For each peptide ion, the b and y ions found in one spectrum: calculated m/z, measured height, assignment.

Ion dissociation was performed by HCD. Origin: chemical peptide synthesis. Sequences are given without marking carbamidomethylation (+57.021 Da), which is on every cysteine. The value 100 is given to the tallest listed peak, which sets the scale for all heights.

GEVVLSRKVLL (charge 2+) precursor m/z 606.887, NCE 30
* [132.102,4] y1
* [187.071,60] b2
* [245.186,33] y2
* [286.140,100] b3
* [385.208,40] b4
* [414.787,7] y7^2
* [464.321,39] y8^2
* [484.798,45] b9^2
* [513.855,50] y9^2
* [541.340,42] b10^2
* [715.482,46] y6
* [741.425,6] b7
* [828.567,83] y7
* [869.520,26] b8
* [927.635,56] y8
* [968.589,30] b9
* [1026.703,13] y9

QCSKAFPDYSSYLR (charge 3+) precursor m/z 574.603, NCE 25
* [175.119,6] y1
* [269.653,2] y4^2
* [288.203,6] y2
* [289.096,6] b2
* [313.169,6] y5^2
* [361.668,5] b6^2
* [394.701,8] y6^2
* [410.195,2] b7^2
* [451.266,18] y3
* [467.708,5] b8^2
* [500.740,100] y8^2
* [538.298,59] y4
* [549.240,4] b9^2
* [574.275,11] y9^2
* [592.756,1] b10^2
* [625.330,94] y5
* [673.841,3] y11^2
* [717.357,22] y12^2
* [722.329,13] b6
* [788.394,43] y6
* [797.372,13] y13^2
* [903.421,28] y7
* [934.409,3] b8
* [1000.473,25] y8
* [1147.542,2] y9
* [1218.579,2] y10

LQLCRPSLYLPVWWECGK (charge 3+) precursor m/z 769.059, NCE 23
* [204.134,2] y2
* [242.150,20] b2
* [355.234,4] b3
* [364.165,5] y3
* [433.187,4] y6^2
* [484.771,7] b8^2
* [493.208,5] y4
* [531.247,100] y8^2
* [566.303,57] b9^2
* [587.789,14] y9^2
* [622.845,66] b10^2
* [671.366,14] b5
* [679.287,16] y5
* [720.905,12] b12^2
* [768.419,38] b6
* [813.945,5] b13^2
* [865.366,25] y6
* [895.956,2] y14^2
* [964.435,7] y7
* [968.535,5] b8
* [975.971,7] y15^2
* [1032.513,29] y16^2
* [1061.487,91] y8
* [1131.598,16] b9
* [1174.571,5] y9
* [1244.682,36] b10
* [1440.803,2] b12

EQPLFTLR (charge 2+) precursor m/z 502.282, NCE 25
* [175.119,2] y1
* [258.108,20] b2
* [288.203,2] y2
* [373.732,76] y6^2
* [389.251,13] y3
* [536.319,22] y4
* [649.403,6] y5
* [746.456,100] y6

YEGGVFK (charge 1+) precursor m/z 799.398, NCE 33
* [147.113,21] y1
* [293.113,37] b2
* [294.181,100] y2
* [350.135,12] b3
* [393.250,14] y3
* [407.156,47] b4
* [450.271,13] y4
* [506.225,16] b5
* [507.293,57] y5
* [636.335,13] y6
* [653.293,4] b6

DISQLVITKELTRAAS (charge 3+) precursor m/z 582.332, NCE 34
* [106.050,16] y1
* [177.087,1] y2
* [229.118,25] b2
* [316.150,5] b3
* [404.225,3] y4
* [438.251,3] y8^2
* [488.775,7] y9^2
* [505.273,7] y5
* [545.317,12] y10^2
* [557.293,2] b5
* [564.319,6] b10^2
* [594.851,18] y11^2
* [618.357,8] y6
* [651.393,21] y12^2
* [656.361,6] b6
* [715.422,9] y13^2
* [747.400,14] y7
* [758.938,100] y14^2
* [769.445,5] b7
* [875.495,7] y8
* [976.542,15] y9
* [1089.626,10] y10
* [1188.695,4] y11
* [1301.779,2] y12

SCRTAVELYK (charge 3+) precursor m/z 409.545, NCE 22
* [147.113,27] y1
* [202.589,2] b3^2
* [212.134,2] y3^2
* [248.070,4] b2
* [253.113,13] b4^2
* [276.655,2] y4^2
* [288.632,38] b5^2
* [310.176,27] y2
* [326.189,21] y5^2
* [338.166,14] b6^2
* [402.687,11] b7^2
* [423.260,40] y3
* [459.229,4] b8^2
* [490.282,37] y8^2
* [505.219,9] b4
* [552.303,100] y4
* [570.298,47] y9^2
* [576.256,88] b5
* [651.371,48] y5
* [675.324,20] b6
* [722.408,7] y6
* [804.367,8] b7
* [917.451,3] b8

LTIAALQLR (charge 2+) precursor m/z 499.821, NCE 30
* [175.119,5] y1
* [215.139,41] b2
* [288.203,5] y2
* [328.223,8] b3
* [392.756,5] y7^2
* [399.260,3] b4
* [416.262,11] y3
* [529.346,25] y4
* [600.383,59] y5
* [671.420,100] y6
* [784.504,66] y7
* [885.552,16] y8

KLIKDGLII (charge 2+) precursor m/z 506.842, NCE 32
* [132.102,54] y1
* [242.186,12] b2
* [245.186,29] y2
* [355.270,17] b3
* [384.753,8] b7^2
* [441.295,8] b8^2
* [483.365,11] b4
* [658.413,8] y6
* [768.498,100] b7
* [771.497,18] y7
* [881.582,47] b8
* [884.582,13] y8